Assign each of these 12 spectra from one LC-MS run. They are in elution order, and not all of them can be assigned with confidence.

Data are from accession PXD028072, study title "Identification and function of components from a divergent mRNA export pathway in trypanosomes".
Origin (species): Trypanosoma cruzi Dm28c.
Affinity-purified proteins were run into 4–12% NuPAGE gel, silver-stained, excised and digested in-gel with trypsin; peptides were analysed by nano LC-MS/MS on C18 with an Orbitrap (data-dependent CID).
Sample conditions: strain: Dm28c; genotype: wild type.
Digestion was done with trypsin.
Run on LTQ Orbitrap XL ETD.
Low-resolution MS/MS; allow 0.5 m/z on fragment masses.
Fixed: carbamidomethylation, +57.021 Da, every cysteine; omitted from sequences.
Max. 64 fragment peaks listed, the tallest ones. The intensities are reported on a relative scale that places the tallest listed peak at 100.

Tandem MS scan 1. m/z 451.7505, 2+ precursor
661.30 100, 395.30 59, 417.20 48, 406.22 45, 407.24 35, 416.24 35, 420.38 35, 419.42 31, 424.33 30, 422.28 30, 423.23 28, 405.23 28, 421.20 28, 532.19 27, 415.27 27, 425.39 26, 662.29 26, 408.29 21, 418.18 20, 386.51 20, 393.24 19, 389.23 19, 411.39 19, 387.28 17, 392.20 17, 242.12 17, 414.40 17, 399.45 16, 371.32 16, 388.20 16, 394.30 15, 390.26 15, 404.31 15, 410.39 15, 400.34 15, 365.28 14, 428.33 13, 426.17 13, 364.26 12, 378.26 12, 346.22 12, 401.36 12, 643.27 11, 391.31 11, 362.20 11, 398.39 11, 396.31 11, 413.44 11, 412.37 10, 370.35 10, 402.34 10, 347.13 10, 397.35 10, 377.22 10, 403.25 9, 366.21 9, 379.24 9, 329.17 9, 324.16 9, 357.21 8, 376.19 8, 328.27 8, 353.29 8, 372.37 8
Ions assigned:
- 346.22: y3
- 417.20: y4
- 532.19: y5
- 661.30: y6
- 395.30: y7++
- 242.12: b2
- 371.32: b3
- 353.29: b3-H2O
- 662.29: y6 isotope
Peptide: LKEDAAQK (confidence 0.90)
Mods: none | Chemical formula: C38H67N11O14 | Precursor mass error: -0.5 ppm | Share of listed intensity explained: 25% | From protein: Uncharacterized protein (TCDM_04545, V5B0R0)

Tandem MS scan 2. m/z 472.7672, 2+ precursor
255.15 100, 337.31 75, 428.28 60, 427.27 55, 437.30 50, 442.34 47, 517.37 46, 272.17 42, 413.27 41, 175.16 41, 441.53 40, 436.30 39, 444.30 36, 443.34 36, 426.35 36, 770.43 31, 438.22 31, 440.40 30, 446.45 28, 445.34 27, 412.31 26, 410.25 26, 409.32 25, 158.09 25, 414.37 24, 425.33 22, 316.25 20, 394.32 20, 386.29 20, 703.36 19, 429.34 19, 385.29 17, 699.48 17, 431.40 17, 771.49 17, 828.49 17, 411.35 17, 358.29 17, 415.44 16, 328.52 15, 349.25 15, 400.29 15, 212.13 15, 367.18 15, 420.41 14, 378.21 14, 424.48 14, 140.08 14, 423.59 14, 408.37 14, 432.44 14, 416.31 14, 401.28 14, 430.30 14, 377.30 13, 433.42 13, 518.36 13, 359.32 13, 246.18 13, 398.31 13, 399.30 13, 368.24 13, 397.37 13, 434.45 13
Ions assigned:
- 175.16: y1
- 246.18: y2
- 359.32: y3
- 517.37: y5
- 337.31: y6++
- 272.17: b3
- 428.28: b4
- 699.48: b7
- 770.43: b8
- 158.09: y1-NH3
- 828.49: y8-NH3
- 410.25: b4-H2O
- 429.34: b4 isotope
- 518.36: y5 isotope
Peptide: VGDRGTIAR (confidence 0.95)
Mods: none | Chemical formula: C38H69N15O13 | Precursor mass error: -0.1 ppm | Share of listed intensity explained: 27%

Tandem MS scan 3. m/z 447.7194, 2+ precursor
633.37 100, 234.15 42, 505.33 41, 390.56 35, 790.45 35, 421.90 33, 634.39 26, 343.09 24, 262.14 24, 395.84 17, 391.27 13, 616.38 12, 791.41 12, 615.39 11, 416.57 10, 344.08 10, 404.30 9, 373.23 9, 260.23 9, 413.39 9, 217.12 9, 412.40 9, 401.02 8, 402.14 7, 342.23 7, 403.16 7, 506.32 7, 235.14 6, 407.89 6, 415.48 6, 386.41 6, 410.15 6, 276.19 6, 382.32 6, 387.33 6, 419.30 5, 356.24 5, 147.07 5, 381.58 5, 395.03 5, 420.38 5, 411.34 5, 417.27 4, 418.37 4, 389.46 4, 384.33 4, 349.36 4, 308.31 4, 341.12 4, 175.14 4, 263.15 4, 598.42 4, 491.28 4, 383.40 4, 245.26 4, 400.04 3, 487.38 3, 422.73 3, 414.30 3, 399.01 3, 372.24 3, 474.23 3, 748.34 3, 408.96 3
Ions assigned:
- 276.19: y2
- 404.30: y3
- 505.33: y4
- 633.37: y5
- 390.56: y6++
- 262.14: b2
- 491.28: b4
- 748.34: b6
- 487.38: y4-H2O
- 615.39: y5-H2O
- 616.38: y5-NH3
- 372.24: b3-H2O
- 373.23: b3-NH3
- 474.23: b4-NH3
- 234.15: a2
- 506.32: y4 isotope
- 634.39: y5 isotope
Peptide: NFQTQEK (confidence 0.80)

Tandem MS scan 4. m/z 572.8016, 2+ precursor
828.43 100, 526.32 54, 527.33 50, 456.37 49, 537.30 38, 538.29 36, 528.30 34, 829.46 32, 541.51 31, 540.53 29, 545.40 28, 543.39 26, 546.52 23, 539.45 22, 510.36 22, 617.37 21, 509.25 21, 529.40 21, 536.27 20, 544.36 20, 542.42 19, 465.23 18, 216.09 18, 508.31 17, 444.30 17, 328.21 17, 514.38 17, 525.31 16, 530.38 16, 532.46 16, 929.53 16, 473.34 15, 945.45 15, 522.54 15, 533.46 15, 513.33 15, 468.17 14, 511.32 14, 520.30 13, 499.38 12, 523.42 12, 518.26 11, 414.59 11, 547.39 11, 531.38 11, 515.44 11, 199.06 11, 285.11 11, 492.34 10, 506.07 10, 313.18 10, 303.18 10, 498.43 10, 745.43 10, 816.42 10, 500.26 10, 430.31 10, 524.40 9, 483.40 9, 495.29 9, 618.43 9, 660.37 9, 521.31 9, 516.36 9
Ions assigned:
- 430.31: y4
- 545.40: y5
- 199.06: b2
- 328.21: b3
- 456.37: b5
- 513.33: b6
- 495.29: b6-H2O
Peptide: VVEAGGSDAALR (confidence 0.70)

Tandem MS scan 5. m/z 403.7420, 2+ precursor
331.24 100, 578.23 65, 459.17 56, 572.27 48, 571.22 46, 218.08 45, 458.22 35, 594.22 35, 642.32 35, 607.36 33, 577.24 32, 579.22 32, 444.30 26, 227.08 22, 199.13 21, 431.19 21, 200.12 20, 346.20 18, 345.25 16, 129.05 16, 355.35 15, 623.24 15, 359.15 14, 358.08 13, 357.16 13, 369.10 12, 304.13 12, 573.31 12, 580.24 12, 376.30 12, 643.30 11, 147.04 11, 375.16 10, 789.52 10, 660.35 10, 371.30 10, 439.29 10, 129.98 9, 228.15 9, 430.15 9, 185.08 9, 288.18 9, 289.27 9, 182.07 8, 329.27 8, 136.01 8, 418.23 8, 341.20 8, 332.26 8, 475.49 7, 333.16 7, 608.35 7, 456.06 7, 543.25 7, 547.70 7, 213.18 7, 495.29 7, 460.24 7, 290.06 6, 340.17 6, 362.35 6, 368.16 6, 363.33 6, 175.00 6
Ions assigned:
- 147.04: y1
- 218.08: y2
- 331.24: y3
- 444.30: y4
- 607.36: y5
- 660.35: b6
- 129.05: y1-H2O
- 182.07: b2-H2O
- 346.20: b3-NH3
- 458.22: b4-H2O
- 459.17: b4-NH3
- 572.27: b5-NH3
- 642.32: b6-H2O
- 136.01: imm Y
- 460.24: b4-NH3 isotope
- 573.31: b5-NH3 isotope
- 608.35: y5 isotope
Peptide: QAYLLAK (confidence 0.95)
Mods: none | Chemical formula: C38H63N9O10 | Precursor mass error: -0.4 ppm | Share of listed intensity explained: 42% | From protein: Gim5A protein (TCDM_00118, V5BTC6)

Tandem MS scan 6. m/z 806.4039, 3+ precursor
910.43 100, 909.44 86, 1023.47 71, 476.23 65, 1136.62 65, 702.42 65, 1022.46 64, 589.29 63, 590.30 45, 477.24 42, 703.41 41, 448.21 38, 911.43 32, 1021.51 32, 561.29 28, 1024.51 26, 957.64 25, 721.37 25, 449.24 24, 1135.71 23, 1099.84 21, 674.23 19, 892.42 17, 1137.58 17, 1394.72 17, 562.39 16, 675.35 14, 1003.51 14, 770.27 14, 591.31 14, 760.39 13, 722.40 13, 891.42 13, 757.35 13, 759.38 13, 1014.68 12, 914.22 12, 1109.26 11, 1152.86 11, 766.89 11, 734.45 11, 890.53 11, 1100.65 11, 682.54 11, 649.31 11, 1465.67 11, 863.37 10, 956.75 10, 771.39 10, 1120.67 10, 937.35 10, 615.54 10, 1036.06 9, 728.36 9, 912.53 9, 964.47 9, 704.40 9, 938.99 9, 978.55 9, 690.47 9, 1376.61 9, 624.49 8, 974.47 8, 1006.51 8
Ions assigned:
- 734.45: y6
- 863.37: y7
- 964.47: y8
- 1021.51: y9
- 1120.67: y10
- 770.27: y13++
- 914.22: y16++
- 1109.26: y19++
- 1152.86: y20++
- 1006.51: b9
- 649.31: b11++
- 892.42: b16++
- 956.75: b17++
- 1003.51: y9-H2O
- 978.55: y17++ or a9
Peptide: ISFNEETGKYQVGTEVEM(ox)VIK (confidence 0.95)
Mods: oxidation on M18 | Chemical formula: C106H169N25O37S | Precursor mass error: +2.8 ppm | Share of listed intensity explained: 13% | From protein: dihydrolipoyllysine-residue acetyltransferase (TCDM_04768, V5BFP9)

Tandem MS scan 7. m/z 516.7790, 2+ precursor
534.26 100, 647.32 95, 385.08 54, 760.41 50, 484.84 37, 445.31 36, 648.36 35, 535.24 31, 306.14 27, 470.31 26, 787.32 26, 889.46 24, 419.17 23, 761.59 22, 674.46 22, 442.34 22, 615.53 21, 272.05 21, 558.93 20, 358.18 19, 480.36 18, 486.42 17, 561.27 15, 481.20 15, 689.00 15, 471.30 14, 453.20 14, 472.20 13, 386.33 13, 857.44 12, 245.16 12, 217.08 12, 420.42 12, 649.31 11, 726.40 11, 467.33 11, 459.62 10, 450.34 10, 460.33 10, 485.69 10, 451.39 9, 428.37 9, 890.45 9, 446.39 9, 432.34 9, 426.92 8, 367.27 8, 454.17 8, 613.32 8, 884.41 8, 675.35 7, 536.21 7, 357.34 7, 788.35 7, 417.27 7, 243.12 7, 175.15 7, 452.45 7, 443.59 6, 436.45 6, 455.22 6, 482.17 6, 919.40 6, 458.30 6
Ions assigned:
- 175.15: y1
- 306.14: y2
- 419.17: y3
- 534.26: y4
- 647.32: y5
- 760.41: y6
- 889.46: y7
- 445.31: y7++
- 272.05: b3
- 385.08: b4
- 613.32: b6
- 726.40: b7
- 857.44: b8
- 367.27: b4-H2O
- 470.31: a5
- 535.24: y4 isotope
- 648.36: y5 isotope
- 761.59: y6 isotope
- 890.45: y7 isotope
Peptide: AAELLDIMR as its M+1 isotope (confidence 0.90)
Mods: none | Chemical formula: C44H78N12O14S | Share of listed intensity explained: 52%

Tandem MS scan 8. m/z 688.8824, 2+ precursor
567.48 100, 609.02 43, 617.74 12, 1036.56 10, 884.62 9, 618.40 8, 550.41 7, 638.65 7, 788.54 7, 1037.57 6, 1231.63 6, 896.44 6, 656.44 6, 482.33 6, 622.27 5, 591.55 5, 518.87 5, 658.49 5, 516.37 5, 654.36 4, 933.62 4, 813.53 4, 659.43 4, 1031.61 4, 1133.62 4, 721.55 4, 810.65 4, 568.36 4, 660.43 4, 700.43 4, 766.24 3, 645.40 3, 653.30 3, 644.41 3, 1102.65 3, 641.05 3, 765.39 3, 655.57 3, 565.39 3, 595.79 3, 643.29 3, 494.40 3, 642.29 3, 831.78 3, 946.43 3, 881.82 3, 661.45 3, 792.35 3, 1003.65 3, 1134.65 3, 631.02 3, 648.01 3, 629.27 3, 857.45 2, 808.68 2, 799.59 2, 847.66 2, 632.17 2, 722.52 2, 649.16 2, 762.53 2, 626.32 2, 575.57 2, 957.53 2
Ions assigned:
- 622.27: y6
- 721.55: y7
- 792.35: y8
- 1036.56: y10
- 1133.62: y11
- 567.48: y11++
- 617.74: y12++
- 656.44: b7
- 609.02: y12-H2O++
- 1037.57: y10 isotope
- 1134.65: y11 isotope
Peptide: AATPPFAVSAGFIK (confidence 0.75)

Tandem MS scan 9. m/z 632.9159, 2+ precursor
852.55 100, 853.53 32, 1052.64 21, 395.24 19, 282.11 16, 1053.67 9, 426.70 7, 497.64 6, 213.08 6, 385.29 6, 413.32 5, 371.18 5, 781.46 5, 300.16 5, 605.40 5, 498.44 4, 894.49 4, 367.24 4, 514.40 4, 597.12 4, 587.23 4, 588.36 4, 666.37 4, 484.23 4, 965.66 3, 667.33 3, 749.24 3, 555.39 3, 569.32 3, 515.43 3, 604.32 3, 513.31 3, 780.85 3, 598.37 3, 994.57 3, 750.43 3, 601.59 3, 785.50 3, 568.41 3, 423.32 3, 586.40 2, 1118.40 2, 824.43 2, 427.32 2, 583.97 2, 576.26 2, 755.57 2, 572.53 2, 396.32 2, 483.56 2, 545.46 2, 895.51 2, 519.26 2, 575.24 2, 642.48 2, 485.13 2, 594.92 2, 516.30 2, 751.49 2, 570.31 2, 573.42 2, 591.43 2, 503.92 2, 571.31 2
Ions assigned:
- 555.39: y5
- 755.57: y7
- 852.55: y8
- 965.66: y9
- 1052.64: y10
- 213.08: b2
- 300.16: b3
- 413.32: b4
- 282.11: b3-H2O
- 395.24: b4-H2O
- 605.40: b6-H2O
- 385.29: a4
- 396.32: b4-H2O isotope
- 853.53: y8 isotope
- 1053.67: y10 isotope
Peptide: IVSIPLSPVVLK (confidence 0.99)
Mods: none | Chemical formula: C61H109N13O15 | Precursor mass error: +0.5 ppm | Share of listed intensity explained: 62% | From protein: HECT-type E3 ubiquitin transferase (C4B63_17g98, A0A2V2VKM0)

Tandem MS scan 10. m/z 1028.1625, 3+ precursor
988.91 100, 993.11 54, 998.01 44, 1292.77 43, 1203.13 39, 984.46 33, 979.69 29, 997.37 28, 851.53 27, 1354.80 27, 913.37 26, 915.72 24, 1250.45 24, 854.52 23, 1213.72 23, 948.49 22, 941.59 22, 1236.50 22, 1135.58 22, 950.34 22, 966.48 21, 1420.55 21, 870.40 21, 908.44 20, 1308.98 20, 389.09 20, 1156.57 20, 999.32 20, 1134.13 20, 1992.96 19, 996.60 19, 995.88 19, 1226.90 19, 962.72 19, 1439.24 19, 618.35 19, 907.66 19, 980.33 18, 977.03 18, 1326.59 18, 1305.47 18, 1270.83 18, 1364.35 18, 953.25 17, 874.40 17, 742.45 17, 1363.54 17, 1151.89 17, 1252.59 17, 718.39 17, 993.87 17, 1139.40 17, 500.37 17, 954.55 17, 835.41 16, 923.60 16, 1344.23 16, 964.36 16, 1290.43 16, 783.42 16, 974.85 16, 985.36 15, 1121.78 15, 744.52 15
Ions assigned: nothing assigned
Peptide: unassigned

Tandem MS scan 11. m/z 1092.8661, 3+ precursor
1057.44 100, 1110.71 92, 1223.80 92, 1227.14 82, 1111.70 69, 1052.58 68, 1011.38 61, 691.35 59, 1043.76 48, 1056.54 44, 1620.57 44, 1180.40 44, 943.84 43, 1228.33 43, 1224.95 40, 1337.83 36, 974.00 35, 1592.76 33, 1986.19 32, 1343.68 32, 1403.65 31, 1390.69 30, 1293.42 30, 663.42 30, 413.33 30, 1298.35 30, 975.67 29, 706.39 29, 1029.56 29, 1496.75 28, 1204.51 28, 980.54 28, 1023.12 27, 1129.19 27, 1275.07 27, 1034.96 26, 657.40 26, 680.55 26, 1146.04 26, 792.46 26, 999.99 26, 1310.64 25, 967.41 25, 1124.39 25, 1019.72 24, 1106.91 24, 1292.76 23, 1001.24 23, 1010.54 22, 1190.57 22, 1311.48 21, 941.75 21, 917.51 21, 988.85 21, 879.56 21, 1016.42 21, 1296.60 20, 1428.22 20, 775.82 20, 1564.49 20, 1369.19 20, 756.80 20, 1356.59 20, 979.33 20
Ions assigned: nothing assigned
Peptide: not identified

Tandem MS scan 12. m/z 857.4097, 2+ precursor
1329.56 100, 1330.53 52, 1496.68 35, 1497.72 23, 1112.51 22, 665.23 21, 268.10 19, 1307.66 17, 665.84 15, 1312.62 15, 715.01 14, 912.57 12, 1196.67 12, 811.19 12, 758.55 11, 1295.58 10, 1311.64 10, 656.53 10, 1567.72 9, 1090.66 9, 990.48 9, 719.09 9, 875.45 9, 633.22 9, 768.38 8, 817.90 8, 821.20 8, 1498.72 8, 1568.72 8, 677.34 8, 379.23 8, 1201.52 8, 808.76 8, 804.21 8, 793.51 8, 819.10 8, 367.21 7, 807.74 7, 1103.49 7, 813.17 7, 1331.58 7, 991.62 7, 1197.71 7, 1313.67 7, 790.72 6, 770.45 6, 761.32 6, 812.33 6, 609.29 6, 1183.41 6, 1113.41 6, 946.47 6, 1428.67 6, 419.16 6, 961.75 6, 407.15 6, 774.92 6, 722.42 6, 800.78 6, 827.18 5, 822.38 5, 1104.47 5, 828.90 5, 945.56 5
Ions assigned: nothing assigned
Peptide: no peptide assigned